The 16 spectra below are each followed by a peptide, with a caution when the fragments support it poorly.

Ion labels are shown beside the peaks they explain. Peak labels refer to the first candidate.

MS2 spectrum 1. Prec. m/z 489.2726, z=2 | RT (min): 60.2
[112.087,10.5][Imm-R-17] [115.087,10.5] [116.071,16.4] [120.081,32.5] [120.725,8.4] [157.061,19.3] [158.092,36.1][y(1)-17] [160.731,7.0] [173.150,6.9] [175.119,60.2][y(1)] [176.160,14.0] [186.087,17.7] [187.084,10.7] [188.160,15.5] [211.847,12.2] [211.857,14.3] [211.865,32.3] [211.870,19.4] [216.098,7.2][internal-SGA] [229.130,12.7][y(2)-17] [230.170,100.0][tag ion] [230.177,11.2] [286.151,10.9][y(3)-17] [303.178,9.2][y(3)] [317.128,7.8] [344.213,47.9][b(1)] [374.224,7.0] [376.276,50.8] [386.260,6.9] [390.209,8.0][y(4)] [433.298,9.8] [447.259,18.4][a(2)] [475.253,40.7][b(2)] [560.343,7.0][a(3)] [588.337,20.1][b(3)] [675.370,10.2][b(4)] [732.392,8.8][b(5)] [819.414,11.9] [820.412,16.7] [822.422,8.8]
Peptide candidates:
#1 (+229.16)-NMLSGAR (99%)
Molecular formula: C37[13C]4H73N12[15N]O12S
Source protein: Ovarian-specific serine/threonine-protein kinase Lok (lok, O61267)
Neutral mass: 976.531 Da

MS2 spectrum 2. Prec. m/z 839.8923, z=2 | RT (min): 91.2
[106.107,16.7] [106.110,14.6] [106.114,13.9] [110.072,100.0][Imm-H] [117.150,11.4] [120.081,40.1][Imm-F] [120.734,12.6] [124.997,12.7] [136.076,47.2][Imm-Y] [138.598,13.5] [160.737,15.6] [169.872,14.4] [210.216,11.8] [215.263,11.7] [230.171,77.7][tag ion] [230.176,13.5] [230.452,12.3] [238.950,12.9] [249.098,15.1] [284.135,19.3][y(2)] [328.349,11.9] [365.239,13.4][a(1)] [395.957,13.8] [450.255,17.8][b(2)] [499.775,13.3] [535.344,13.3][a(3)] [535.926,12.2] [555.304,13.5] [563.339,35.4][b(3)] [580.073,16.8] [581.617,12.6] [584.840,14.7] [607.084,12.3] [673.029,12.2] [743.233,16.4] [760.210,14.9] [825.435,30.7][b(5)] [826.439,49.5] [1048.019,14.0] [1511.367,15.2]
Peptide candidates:
#1 (+229.16)-YGLFDFEYMHQ (30%)
#2 something unlisted (70%)
Neutral mass: 1677.770 Da

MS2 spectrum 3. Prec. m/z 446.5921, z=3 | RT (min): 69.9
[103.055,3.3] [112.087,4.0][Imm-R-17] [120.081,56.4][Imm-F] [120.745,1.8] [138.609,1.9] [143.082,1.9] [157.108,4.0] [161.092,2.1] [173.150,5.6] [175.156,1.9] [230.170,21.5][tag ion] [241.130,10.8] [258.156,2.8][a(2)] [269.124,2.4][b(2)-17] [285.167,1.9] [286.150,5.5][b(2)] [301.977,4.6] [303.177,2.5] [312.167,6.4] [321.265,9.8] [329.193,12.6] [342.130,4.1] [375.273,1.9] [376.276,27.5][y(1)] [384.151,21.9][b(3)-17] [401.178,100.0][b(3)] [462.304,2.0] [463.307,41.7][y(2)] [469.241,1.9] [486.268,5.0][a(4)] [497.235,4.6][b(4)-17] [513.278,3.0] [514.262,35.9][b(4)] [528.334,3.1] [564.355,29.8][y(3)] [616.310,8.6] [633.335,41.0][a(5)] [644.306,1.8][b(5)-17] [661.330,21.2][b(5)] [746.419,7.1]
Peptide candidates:
#1 REDLFITSK(+229.16) (99%)
Molecular formula: C57[13C]4H101N14[15N]O18
Source protein: Aldo-keto reductase 1B (Ar1, M9PF61)
Neutral mass: 1336.754 Da

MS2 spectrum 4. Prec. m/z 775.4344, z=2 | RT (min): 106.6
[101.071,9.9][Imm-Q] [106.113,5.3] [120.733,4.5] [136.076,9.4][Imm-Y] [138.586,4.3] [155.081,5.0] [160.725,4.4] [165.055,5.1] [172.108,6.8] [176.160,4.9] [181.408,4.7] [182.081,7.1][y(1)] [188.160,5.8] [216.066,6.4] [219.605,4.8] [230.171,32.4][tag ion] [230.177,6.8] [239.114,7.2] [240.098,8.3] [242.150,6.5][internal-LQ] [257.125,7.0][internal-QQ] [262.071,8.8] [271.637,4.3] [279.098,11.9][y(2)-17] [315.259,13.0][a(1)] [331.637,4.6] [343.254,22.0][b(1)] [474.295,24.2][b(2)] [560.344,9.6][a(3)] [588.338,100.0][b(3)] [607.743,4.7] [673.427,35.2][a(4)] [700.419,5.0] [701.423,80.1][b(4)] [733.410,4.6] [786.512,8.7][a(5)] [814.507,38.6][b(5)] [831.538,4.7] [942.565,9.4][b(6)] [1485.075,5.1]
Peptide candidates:
#1 (+229.16)-IMNLLQQALNY (99%)
Molecular formula: C67[13C]4H117N16[15N]O19S
Source protein: NHP2-like protein 1 homolog (hoip, Q9U3Z7)
Neutral mass: 1548.854 Da

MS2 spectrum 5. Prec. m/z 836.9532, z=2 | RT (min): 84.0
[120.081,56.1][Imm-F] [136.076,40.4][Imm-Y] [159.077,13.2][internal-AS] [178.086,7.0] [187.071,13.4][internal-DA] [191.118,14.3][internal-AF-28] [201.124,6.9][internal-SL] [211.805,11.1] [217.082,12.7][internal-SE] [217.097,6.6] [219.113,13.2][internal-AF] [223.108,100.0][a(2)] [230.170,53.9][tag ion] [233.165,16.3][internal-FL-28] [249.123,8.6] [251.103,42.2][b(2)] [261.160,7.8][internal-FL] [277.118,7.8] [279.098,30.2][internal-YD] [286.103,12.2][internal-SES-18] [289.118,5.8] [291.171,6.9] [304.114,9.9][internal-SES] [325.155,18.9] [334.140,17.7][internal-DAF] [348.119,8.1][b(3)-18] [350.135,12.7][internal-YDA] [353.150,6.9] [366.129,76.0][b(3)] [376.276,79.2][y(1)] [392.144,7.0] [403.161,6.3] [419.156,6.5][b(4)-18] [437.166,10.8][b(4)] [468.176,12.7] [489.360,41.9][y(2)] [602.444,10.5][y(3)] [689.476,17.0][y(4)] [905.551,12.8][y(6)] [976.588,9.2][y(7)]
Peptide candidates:
#1 SYDAFLASESLIK(+229.16) (99%)
Molecular formula: C74[13C]4H122N15[15N]O24
Source protein: Large ribosomal subunit protein uL1 (RpL10Ab, Q9VTP4)
Neutral mass: 1671.892 Da

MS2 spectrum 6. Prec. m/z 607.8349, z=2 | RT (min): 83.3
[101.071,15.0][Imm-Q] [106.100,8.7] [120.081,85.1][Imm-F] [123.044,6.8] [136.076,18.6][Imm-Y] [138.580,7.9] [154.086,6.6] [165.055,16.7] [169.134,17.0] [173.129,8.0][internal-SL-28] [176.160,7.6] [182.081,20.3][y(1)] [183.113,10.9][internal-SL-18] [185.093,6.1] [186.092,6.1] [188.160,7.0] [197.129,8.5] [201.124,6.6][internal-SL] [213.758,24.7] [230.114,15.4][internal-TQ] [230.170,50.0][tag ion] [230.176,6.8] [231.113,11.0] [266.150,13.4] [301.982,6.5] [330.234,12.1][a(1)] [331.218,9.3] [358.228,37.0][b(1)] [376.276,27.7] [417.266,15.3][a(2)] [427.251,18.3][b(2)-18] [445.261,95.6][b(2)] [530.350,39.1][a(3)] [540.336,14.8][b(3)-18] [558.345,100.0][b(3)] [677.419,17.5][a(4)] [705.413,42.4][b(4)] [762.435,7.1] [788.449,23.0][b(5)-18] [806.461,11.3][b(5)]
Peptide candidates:
#1 (+229.16)-QSLFTQVY (99%)
Molecular formula: C54[13C]4H88N11[15N]O16
Source protein: LD36051p (CG10057, Q9VBX4)
Neutral mass: 1213.655 Da

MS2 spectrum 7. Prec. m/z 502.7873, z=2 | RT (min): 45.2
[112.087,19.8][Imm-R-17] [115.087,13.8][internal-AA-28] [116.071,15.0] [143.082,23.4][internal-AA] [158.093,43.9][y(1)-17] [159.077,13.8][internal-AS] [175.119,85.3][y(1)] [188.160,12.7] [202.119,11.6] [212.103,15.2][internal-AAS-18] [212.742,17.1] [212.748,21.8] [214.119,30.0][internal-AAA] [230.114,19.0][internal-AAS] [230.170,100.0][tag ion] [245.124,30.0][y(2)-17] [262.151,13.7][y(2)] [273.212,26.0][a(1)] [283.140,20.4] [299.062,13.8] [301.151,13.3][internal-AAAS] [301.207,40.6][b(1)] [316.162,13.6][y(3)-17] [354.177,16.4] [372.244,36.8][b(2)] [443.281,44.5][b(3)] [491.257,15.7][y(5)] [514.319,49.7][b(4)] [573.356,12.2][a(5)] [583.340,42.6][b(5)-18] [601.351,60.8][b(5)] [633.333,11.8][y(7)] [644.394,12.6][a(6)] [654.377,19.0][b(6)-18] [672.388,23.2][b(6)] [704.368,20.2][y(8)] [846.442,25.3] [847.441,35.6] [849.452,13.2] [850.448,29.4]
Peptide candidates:
#1 (+229.16)-AAAASAASR (99%)
Molecular formula: C38[13C]4H74N13[15N]O14
Source protein: Chromosome transmission fidelity 4 (Ctf4, Q494K2)
Neutral mass: 1003.560 Da

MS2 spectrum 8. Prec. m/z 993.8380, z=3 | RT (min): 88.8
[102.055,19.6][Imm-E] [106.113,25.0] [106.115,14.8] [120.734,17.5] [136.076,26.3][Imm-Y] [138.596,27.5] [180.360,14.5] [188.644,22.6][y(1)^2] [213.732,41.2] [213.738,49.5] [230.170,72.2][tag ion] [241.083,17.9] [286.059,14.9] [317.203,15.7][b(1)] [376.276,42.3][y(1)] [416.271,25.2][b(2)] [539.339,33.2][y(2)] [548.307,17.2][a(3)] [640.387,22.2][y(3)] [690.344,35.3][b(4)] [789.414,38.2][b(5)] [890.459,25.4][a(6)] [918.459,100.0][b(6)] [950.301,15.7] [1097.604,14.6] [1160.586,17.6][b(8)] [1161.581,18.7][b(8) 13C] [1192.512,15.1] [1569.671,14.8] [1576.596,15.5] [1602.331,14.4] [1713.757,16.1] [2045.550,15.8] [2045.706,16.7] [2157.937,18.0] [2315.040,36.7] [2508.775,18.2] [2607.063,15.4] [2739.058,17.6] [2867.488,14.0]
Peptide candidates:
#1 (+229.16)-SVC(+57.02)NVEIEYSEEELQSLTTYK(+229.16) (90%)
Molecular formula: C124[13C]8H209N27[15N]2O46S
Neutral mass: 2978.492 Da

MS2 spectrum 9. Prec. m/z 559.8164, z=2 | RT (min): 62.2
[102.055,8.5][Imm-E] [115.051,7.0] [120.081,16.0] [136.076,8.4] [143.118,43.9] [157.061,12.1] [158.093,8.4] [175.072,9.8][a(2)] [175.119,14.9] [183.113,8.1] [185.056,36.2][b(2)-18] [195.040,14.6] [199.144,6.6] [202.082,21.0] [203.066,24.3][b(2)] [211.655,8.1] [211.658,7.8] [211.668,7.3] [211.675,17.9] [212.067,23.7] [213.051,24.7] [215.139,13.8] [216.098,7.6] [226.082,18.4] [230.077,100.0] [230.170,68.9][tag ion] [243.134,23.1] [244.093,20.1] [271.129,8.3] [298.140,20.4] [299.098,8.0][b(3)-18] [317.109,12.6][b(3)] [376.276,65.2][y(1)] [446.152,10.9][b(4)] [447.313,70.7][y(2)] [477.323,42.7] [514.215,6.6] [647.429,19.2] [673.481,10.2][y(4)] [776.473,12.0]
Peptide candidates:
#1 SDNELIAK(+229.16) (99%)
Molecular formula: C45[13C]4H84N11[15N]O17
Neutral mass: 1117.618 Da

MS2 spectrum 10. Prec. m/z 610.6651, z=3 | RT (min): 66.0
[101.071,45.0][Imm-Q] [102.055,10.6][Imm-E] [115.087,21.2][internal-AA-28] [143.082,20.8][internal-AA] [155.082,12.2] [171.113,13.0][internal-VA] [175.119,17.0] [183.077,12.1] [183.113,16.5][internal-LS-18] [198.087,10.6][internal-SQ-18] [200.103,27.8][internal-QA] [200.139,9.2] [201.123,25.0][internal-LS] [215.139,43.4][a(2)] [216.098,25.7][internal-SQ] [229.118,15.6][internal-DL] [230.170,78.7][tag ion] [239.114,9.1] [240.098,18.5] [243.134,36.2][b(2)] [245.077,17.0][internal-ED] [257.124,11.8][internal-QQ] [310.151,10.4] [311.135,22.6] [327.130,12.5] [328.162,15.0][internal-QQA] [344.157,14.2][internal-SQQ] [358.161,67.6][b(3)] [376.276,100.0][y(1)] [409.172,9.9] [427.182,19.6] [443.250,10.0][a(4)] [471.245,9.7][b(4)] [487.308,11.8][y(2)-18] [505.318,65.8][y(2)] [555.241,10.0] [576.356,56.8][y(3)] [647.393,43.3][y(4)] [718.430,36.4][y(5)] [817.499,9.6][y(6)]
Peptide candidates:
#1 IEDLSQQAQVAAAEK(+229.16) (99%)
Molecular formula: C75[13C]4H133N20[15N]O28
Source protein: Nascent polypeptide-associated complex subunit alpha (Nacalpha, Q94518)
Neutral mass: 1828.973 Da

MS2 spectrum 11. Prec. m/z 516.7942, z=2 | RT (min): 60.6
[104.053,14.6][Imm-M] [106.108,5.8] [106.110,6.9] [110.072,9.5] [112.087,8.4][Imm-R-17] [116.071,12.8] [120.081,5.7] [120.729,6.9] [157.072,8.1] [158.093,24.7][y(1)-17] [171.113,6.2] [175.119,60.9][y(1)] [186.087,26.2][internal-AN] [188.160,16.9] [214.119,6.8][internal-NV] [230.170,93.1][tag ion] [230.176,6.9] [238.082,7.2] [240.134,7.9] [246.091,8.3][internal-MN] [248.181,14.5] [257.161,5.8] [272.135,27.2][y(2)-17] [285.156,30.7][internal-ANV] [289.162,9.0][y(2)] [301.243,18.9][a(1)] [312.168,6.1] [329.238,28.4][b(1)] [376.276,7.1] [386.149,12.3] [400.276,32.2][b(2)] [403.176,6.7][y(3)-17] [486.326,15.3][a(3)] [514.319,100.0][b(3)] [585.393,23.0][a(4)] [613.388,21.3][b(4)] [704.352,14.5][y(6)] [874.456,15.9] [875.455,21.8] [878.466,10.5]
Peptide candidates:
#1 (+229.16)-VANVMNR (99%)
Molecular formula: C40[13C]4H78N13[15N]O12S
Source protein: CP60 (Map60, Q24147)
Neutral mass: 1031.574 Da

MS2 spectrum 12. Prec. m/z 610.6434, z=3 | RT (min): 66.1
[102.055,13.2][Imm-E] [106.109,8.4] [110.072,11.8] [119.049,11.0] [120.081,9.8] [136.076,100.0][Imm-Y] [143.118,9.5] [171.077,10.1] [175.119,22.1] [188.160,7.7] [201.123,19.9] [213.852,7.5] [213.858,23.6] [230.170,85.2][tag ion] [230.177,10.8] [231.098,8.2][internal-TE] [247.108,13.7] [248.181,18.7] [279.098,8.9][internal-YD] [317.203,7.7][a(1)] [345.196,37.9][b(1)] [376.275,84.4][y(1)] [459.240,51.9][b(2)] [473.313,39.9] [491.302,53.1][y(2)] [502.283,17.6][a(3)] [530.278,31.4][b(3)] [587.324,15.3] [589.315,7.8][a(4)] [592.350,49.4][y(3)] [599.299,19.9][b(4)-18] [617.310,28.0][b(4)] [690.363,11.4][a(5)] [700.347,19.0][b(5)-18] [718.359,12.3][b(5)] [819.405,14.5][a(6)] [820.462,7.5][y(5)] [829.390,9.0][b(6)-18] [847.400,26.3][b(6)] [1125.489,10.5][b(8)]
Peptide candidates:
#1 (+229.16)-N(+0.98)NASTEYDLTDK(+229.16) (98%)
Molecular formula: C72[13C]8H126N16[15N]2O30
Neutral mass: 1828.908 Da

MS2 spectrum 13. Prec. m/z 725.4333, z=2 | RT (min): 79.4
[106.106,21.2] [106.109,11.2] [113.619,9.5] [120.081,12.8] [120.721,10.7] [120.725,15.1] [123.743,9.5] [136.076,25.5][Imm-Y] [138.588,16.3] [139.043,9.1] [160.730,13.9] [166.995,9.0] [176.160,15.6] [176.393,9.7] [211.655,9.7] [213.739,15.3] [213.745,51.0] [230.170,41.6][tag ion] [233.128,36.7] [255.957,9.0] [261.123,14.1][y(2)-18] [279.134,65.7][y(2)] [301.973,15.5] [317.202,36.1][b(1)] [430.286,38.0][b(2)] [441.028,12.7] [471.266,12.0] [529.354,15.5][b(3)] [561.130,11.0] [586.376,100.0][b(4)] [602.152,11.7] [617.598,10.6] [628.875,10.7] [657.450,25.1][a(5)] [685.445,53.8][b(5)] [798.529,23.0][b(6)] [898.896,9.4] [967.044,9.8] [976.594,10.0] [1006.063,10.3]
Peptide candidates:
#1 (+229.16)-SIVGVIPYLPY (99%)
Molecular formula: C69[13C]4H113N12[15N]O17
Source protein: GH23275p (Dmel\CG2246, Q9VA53)
Neutral mass: 1448.852 Da

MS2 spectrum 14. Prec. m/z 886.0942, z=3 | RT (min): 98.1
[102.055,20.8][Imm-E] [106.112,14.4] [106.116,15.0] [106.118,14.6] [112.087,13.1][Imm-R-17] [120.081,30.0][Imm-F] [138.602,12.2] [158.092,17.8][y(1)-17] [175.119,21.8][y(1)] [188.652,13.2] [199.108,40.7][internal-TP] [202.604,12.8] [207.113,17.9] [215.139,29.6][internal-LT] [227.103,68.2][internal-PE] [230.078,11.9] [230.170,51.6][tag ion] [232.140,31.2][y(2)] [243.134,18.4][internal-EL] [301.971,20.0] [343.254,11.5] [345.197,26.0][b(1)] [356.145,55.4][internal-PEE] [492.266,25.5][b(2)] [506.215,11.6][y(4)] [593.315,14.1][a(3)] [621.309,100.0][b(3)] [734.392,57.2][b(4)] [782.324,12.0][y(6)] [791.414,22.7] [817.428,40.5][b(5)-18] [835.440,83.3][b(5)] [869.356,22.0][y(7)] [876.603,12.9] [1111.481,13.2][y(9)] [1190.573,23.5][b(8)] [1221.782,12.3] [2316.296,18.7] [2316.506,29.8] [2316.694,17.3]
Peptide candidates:
#1 (+229.16)-DFELTPEEIEIIESFEC(+57.02)NGR (99%)
Molecular formula: C113[13C]4H179N26[15N]O41S
Source protein: Aldo-keto reductase 1B (Ar1, M9PF61)
Neutral mass: 2655.261 Da

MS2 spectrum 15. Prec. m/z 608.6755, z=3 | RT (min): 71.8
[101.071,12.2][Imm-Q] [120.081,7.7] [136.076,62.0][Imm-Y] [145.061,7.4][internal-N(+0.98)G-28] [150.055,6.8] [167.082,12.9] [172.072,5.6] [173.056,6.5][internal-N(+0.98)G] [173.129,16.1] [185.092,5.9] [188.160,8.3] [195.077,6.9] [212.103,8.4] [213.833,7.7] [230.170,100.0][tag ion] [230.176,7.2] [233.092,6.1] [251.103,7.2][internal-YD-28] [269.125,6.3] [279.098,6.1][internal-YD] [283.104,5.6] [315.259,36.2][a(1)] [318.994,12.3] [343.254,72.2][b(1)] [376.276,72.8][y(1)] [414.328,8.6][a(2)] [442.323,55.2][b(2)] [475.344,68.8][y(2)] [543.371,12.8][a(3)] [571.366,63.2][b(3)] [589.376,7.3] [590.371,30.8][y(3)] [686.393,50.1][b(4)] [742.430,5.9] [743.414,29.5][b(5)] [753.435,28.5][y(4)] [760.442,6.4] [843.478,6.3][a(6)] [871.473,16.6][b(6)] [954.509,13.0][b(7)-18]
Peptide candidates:
#1 (+229.16)-IVEN(+0.98)GQTVYDVK(+229.16) (99%)
Molecular formula: C76[13C]8H136N16[15N]2O26
Neutral mass: 1823.005 Da

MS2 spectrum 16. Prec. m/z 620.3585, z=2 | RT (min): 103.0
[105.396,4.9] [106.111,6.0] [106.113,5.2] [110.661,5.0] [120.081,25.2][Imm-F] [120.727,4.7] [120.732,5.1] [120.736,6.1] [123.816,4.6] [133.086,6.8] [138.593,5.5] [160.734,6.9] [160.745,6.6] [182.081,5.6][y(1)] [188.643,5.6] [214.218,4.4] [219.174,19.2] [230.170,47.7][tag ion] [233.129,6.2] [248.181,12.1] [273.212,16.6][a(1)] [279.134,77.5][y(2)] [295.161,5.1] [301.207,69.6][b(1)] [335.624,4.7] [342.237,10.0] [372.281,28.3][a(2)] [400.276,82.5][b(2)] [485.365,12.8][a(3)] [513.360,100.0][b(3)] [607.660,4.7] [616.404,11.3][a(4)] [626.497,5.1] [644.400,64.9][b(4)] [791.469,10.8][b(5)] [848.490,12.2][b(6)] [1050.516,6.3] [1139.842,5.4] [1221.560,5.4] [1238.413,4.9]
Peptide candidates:
#1 (+229.16)-AVLMFGIPY (90%)
Molecular formula: C58[13C]4H95N10[15N]O13S
Neutral mass: 1238.702 Da

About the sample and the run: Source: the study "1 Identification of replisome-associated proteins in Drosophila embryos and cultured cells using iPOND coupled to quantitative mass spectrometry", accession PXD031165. The specimen is from Drosophila melanogaster. Experimental condition: material: whole embryos; time: 3-5 h after egg laying (post-MZT); extract: iPOND streptavidin pull-down of EdU-labelled nascent chromatin; multiplexed conditions: EdU pulse and thymidine chase replicates. Peptides were generated by digestion with trypsin. Fragmentation by HCD.